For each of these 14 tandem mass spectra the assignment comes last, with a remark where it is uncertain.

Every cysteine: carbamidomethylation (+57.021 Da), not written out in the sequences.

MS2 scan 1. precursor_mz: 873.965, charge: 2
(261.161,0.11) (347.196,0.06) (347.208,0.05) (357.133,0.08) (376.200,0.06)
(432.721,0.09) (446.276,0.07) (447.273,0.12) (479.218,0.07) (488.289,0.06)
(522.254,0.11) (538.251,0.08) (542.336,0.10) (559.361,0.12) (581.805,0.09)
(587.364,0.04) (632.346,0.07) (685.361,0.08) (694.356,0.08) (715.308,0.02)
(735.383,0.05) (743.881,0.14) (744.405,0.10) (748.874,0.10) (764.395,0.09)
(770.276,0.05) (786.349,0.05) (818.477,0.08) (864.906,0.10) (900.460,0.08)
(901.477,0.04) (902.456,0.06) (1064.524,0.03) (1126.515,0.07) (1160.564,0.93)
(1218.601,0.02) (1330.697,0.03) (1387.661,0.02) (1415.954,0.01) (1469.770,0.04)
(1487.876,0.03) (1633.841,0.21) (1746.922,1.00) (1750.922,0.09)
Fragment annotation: 446.276 y(4); 900.460 y(8); 1160.564 y(10); 1330.697 y(12); 694.356 y(13)^2; 743.881 y(14)^2; 1633.841 y(15); 261.161 b(2); 587.364 b(6); 685.361 y(13)-H2O^2; 1469.770 y(14)-NH3; 735.383 y(14)-NH3^2; 559.361 a(6); 1746.922 parent; 715.308 internal PYHTTD
First choice: IFVGGLPYHTTDASLR (probable)

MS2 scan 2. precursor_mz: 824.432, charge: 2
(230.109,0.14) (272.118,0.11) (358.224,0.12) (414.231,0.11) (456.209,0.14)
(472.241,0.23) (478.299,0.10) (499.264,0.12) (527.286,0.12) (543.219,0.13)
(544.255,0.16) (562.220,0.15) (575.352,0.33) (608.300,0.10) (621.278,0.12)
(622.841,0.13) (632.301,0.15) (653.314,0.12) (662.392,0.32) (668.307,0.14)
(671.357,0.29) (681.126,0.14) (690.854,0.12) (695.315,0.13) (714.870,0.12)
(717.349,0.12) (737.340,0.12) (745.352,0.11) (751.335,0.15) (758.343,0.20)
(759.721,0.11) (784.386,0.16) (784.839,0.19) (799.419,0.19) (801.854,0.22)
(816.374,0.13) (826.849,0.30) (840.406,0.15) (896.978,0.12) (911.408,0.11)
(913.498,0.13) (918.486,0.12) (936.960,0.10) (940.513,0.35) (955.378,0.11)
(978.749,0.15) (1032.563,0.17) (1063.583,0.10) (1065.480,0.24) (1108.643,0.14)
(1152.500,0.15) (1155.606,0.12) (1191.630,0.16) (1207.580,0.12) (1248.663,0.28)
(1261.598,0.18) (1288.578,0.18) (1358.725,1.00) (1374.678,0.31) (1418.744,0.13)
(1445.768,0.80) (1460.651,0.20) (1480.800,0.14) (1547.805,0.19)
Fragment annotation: 478.299 y(4); 575.352 y(5); 662.392 y(6); 1032.563 y(9); 1358.725 y(12); 1445.768 y(13); 671.357 y(12)-NH3^2; 714.870 y(13)-NH3^2; 840.406 b(8)-H2O; 456.209 internal PTQE; 472.241 internal TQEL
First choice: TTSPTQELQSPFLAK (probable)

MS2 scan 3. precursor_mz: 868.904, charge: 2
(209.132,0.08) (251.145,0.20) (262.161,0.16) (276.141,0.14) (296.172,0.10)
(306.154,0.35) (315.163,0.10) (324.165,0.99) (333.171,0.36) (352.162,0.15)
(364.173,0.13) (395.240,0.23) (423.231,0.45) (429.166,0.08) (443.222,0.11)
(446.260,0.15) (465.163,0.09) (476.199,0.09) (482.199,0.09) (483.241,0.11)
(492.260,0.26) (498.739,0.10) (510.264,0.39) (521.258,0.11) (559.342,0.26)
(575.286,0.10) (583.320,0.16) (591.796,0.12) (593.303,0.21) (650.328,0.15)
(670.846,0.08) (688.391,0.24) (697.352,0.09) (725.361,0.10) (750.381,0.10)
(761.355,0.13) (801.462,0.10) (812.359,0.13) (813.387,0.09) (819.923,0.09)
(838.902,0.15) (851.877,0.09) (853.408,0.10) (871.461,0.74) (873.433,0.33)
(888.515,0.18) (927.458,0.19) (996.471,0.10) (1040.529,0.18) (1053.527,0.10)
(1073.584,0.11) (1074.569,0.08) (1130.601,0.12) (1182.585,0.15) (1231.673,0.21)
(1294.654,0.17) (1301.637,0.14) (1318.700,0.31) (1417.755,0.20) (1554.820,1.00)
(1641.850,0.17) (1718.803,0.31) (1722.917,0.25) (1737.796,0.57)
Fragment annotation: 813.387 y(6); 927.458 y(7); 1040.529 y(8); 812.359 y(13)^2; 251.145 b(2)
First choice: LHTDDDLNWLDHSR (probable)

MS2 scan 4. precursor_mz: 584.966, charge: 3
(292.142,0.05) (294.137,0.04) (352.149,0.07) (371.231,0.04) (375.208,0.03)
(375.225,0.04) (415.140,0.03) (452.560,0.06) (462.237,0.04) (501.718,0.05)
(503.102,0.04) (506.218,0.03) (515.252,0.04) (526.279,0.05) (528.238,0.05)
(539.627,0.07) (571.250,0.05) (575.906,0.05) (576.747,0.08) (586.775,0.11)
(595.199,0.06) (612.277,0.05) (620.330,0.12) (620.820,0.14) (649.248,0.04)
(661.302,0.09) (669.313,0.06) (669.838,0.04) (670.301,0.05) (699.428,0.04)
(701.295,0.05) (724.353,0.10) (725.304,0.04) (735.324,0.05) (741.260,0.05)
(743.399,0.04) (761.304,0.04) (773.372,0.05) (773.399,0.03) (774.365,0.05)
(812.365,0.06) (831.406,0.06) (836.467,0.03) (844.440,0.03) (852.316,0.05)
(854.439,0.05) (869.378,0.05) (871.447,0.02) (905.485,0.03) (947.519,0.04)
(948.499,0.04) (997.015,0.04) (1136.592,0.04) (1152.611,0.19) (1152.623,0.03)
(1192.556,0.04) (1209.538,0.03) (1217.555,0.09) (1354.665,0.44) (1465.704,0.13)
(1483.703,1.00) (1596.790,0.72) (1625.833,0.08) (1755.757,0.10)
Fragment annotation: 375.225 y(3); 699.428 y(6); 836.467 y(7); 526.279 y(9)^2; 1152.611 y(10); 620.330 y(11)^2; 1354.665 y(12); 1483.703 y(13); 1596.790 y(14); 947.519 y(8)-NH3; 669.313 y(12)-NH3^2; 1465.704 y(13)-H2O; 1192.556 b(11)-H2O
First choice: GVLEDSTSQHRPAVEK (confident)

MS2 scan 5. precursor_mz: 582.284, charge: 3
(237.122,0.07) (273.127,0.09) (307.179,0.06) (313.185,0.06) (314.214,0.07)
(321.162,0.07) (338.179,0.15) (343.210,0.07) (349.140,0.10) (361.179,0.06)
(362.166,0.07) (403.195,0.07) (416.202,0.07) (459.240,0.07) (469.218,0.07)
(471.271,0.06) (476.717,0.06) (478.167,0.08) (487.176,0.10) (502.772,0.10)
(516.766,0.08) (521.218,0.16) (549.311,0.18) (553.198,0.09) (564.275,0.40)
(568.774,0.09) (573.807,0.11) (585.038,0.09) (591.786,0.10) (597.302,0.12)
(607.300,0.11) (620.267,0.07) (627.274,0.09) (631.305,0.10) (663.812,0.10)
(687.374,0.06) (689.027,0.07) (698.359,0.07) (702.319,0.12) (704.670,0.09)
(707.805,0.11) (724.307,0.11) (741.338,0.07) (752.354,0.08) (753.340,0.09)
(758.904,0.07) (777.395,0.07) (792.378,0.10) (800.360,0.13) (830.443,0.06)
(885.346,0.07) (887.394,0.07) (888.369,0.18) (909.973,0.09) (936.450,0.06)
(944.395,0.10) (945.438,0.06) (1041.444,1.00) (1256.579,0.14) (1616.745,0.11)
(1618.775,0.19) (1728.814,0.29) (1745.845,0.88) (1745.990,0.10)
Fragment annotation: 338.179 y(2); 564.275 y(4); 724.307 y(5); 944.395 y(7); 1041.444 y(8); 521.218 y(8)^2; 1256.579 y(10); 702.319 y(11)^2; 1616.745 y(13); 321.162 y(2)-NH3; 620.267 y(10)-NH3^2; 800.360 y(13)-NH3^2; 471.271 b(4)-H2O; 687.374 b(6)-NH3; 502.772 b(9)-NH3^2; 631.305 b(11)-NH3^2; 314.214 a(3); 313.185 internal SKP
First choice: KNVFSKPGYCPEYR (confident)

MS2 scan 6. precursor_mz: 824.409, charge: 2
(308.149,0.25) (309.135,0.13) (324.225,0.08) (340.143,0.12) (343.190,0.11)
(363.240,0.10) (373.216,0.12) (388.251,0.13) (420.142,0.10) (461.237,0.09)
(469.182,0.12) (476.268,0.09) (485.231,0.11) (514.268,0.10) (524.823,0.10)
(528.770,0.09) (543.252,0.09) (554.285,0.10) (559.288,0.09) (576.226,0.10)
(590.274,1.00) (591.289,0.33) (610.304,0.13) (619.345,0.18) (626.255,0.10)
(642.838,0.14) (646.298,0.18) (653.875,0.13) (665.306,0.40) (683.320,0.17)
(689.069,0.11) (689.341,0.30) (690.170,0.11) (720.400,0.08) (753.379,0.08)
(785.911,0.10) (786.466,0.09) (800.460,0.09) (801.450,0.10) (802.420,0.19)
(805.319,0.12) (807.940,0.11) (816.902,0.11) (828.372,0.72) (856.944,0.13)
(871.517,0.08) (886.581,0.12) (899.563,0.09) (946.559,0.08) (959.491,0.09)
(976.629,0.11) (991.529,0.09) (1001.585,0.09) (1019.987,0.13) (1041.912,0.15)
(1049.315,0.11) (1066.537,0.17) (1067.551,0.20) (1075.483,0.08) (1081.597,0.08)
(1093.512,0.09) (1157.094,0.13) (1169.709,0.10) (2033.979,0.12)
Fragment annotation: 590.274 y(4); 689.341 y(5); 802.420 y(6); 1066.537 y(8); 683.320 b(6); 665.306 b(6)-H2O; 828.372 b(7)-H2O
First choice: [-17.0265]-QEVEITYLVPWCK (probable)

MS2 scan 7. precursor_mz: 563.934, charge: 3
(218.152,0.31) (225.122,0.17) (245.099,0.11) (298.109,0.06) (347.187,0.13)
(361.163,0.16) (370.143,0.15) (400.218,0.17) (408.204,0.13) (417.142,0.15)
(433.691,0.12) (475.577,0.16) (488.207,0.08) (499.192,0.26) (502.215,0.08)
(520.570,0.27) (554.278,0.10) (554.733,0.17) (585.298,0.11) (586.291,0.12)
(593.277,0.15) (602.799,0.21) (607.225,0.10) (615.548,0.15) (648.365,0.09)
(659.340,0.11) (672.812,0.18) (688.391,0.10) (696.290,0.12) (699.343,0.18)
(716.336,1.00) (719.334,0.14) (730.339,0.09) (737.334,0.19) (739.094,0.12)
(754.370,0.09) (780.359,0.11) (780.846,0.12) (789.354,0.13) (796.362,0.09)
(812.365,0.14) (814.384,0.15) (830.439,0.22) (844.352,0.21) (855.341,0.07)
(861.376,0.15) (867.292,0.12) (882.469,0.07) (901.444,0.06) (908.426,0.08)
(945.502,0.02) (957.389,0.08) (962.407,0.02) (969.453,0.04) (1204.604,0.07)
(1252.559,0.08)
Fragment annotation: 218.152 y(2); 347.187 y(3); 585.298 y(5); 716.336 y(6); 861.376 b(8); 593.277 y(11)-NH3^2; 780.359 y(14)-NH3^2; 225.122 b(2)-NH3; 844.352 b(8)-NH3; 400.218 internal SQAL
First choice: LQDMSSQALMTHEAK (probable)

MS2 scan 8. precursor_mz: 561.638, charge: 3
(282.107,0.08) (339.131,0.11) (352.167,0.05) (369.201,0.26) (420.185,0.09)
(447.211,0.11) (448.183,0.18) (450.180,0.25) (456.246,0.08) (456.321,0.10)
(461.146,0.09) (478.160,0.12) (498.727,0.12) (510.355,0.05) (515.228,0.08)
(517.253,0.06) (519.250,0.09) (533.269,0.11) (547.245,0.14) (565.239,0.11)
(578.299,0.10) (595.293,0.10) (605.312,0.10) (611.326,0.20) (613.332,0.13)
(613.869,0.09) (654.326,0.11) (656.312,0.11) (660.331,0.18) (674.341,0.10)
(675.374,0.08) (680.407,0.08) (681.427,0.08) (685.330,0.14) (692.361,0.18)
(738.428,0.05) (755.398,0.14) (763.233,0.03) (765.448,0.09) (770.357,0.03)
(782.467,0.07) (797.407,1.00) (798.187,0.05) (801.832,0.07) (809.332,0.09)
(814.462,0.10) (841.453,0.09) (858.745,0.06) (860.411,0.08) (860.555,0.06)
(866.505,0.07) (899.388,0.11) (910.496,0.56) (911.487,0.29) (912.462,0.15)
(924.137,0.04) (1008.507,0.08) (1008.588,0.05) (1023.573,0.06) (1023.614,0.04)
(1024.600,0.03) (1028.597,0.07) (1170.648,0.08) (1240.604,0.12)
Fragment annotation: 369.201 y(3); 611.326 y(5); 797.407 y(6); 910.496 y(7); 1023.573 y(8); 1170.648 y(9); 660.331 b(6); 352.167 y(3)-NH3; 448.183 internal DANF
First choice: IVDANFILWEIHGR (probable)

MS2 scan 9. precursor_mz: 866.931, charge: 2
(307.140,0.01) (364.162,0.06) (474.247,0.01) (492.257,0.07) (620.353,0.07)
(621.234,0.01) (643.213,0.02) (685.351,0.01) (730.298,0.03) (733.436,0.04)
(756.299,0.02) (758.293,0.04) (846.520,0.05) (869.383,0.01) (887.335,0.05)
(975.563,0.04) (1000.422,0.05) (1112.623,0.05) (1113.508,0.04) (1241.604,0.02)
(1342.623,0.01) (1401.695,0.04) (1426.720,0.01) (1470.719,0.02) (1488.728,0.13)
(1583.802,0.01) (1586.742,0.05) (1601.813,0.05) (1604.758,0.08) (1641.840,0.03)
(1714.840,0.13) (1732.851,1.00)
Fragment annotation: 307.140 y(2); 364.162 y(3); 492.257 y(4); 620.353 y(5); 733.436 y(6); 846.520 y(7); 975.563 y(8); 1112.623 y(9); 1401.695 y(11); 1488.728 y(12); 1601.813 y(13); 621.234 b(5); 758.293 b(6); 887.335 b(7); 1000.422 b(8); 1113.508 b(9); 1241.604 b(10); 685.351 b(11)^2; 1426.720 b(12); 1586.742 b(13); 474.247 y(4)-H2O; 1470.719 y(12)-H2O; 1583.802 y(13)-H2O; 730.298 a(6); 1732.851 parent
First choice: MLSCEHELLKKGCK (confident)

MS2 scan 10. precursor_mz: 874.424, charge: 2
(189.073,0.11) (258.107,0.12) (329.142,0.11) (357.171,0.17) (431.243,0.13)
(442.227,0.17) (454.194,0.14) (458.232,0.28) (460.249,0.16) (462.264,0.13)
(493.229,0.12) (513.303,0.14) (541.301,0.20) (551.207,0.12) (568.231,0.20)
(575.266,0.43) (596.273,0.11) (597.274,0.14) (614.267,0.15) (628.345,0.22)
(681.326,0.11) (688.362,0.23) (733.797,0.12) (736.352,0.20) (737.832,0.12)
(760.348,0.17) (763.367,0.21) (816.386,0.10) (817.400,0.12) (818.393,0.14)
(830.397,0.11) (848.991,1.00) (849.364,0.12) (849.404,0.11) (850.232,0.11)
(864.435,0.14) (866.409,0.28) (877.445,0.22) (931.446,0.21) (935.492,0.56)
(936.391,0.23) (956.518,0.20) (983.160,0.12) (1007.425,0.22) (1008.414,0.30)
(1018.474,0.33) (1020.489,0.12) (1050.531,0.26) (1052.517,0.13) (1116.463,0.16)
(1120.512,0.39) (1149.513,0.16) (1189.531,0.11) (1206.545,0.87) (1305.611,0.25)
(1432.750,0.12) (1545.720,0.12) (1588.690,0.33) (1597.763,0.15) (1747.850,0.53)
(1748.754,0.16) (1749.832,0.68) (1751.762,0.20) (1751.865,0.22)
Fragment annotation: 460.249 y(4); 688.362 y(6); 817.400 y(7); 931.446 y(8); 1018.474 y(9); 1149.513 y(10); 575.266 y(10)^2; 1206.545 y(11); 1305.611 y(12); 442.227 b(5); 541.301 b(6); 816.386 b(9); 1189.531 y(11)-NH3; 737.832 y(14)-NH3^2; 513.303 a(6); 258.107 internal AGE
First choice: ALAGEVGMSNELDDVAR as its M+1 isotope (probable)

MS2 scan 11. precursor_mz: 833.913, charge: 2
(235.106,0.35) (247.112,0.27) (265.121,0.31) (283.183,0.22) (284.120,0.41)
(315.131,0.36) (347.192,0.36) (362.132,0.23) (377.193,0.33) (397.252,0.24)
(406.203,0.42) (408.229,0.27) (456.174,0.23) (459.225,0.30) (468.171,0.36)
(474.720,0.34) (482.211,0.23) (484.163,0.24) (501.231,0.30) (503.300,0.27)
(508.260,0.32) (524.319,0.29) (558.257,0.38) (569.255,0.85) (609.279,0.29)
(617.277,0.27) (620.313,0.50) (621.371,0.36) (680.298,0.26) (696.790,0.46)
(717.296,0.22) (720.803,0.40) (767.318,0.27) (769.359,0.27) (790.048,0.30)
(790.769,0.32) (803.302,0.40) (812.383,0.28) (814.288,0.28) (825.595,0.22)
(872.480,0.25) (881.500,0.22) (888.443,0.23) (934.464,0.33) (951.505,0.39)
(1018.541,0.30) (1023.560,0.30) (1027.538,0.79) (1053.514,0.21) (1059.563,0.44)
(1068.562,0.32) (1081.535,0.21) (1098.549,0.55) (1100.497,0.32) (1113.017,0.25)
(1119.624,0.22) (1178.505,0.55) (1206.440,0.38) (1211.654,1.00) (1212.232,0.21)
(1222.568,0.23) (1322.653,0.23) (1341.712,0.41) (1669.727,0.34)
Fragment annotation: 621.371 y(5); 1027.538 y(8); 1098.549 y(9); 1211.654 y(10); 456.174 b(3); 569.255 b(4); 1081.535 y(9)-NH3; 1322.653 y(11)-H2O
First choice: YYELAQDYFSLVR (probable)

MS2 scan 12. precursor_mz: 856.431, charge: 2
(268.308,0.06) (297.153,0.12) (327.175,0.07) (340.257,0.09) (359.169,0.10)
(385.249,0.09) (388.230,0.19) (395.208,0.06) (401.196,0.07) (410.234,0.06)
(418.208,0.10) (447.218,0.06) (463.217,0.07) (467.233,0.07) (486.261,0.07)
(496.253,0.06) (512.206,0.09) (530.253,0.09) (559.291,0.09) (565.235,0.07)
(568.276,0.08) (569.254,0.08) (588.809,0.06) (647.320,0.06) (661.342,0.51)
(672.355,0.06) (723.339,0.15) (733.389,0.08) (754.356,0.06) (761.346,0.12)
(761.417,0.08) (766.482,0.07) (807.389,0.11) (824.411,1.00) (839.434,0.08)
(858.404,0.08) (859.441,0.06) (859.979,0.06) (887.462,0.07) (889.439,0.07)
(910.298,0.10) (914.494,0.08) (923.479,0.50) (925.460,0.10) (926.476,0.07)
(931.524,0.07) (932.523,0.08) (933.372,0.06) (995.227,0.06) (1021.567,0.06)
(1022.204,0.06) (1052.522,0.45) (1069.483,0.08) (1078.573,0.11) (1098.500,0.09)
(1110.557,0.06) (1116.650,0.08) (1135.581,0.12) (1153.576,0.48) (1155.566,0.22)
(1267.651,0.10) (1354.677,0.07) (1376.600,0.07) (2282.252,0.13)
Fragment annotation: 388.230 y(3); 661.342 y(5); 824.411 y(6); 923.479 y(7); 1052.522 y(8); 1153.576 y(9); 559.291 b(6); 807.389 y(6)-NH3; 568.276 y(9)-H2O^2
First choice: GGIMSLTEVYCLVNR (confident)

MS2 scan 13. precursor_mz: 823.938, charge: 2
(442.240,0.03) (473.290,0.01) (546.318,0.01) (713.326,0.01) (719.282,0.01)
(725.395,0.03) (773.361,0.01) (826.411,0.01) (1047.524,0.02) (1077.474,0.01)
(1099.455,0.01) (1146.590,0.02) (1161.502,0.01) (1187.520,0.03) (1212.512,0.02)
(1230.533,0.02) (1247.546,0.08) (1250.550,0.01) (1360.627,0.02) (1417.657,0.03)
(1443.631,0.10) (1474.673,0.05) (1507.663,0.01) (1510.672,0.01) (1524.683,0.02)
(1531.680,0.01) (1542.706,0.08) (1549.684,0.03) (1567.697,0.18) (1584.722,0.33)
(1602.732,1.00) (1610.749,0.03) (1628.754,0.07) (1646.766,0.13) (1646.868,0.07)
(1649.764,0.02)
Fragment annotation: 546.318 y(6); 1047.524 y(11); 1146.590 y(12); 1646.868 parent
First choice: KVCIVGSGNWGSAIAK (possible)

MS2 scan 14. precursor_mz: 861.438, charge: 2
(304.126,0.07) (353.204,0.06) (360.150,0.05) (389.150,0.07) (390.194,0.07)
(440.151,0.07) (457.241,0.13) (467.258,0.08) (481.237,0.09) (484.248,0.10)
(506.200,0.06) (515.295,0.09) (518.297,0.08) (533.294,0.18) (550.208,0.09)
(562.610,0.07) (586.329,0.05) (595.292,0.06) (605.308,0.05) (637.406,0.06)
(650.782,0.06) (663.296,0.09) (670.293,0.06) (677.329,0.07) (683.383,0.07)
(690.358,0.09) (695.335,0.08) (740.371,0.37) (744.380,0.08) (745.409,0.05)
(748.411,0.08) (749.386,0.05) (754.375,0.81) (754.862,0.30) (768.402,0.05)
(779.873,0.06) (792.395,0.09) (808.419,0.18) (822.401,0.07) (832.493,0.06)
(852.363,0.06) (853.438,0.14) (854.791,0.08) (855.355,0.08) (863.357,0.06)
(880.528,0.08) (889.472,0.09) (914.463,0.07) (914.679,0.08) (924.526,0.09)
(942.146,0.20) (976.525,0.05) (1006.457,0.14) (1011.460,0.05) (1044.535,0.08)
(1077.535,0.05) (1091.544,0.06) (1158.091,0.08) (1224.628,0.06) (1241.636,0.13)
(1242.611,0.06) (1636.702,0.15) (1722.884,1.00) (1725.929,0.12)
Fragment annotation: 533.294 y(5); 914.463 y(8); 1241.636 y(11); 754.375 y(13)^2; 481.237 b(4); 695.335 b(6); 808.419 b(7); 595.292 b(10)^2; 749.386 y(7)-H2O; 1224.628 y(11)-NH3; 677.329 b(6)-H2O
First choice: TIHEDVLFSFLDASK (probable)

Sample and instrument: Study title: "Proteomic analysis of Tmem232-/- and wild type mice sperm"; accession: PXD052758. The sample material stems from Mus musculus. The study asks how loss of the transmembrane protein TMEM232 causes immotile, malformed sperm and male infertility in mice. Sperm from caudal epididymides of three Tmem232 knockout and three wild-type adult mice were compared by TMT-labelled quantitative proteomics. Proteolytic enzyme: trypsin. The measurements were made on timsTOF Pro. Processing: isotope clusters collapsed and converted to charge 1; other peaks left as measured.